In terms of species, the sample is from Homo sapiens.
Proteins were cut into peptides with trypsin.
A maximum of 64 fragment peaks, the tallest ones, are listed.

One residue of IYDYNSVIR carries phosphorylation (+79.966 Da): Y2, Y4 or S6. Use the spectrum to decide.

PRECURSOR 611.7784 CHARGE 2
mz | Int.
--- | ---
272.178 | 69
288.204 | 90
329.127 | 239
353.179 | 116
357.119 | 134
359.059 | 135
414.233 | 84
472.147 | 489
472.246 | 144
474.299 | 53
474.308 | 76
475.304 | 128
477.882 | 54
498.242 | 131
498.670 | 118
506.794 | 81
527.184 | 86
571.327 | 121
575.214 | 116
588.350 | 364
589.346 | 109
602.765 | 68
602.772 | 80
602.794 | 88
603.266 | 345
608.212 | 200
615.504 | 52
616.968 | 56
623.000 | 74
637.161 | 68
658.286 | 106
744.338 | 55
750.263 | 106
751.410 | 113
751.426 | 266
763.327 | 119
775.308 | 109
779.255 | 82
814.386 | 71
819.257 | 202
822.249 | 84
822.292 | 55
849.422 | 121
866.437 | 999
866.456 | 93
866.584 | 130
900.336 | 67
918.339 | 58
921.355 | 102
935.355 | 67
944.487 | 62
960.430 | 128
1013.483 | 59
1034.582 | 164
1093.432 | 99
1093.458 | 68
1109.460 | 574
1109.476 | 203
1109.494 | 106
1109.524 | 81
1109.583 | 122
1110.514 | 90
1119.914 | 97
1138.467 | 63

The modification is on Y2: IY(ph)DYNSVIR. When tested against b2 at 357.119, b3 at 472.147 and y7 at 866.437, the placement at Y2 holds and the placement at Y4 does not. Localization to Y2 is in line with b3 at 472.147, y5 at 588.350 and y7 at 866.437; localization to S6 is not.

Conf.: 0.99
Peaks accounted for: y2 = 288.204 | a2 = 329.127 | b2 = 357.119 | internal NSVI = 414.233 | b3 = 472.147 | y4 = 474.308 | y5-NH3 = 571.327 | y5 = 588.350 | prec-H2O++ = 602.772 | prec-NH3++ = 603.266 | y6 = 751.410 | b6-NH3 = 819.257 | y7-NH3 = 849.422 | y7 = 866.437 | b7-NH3 = 918.339 | b7 = 935.355 | y8 = 1109.460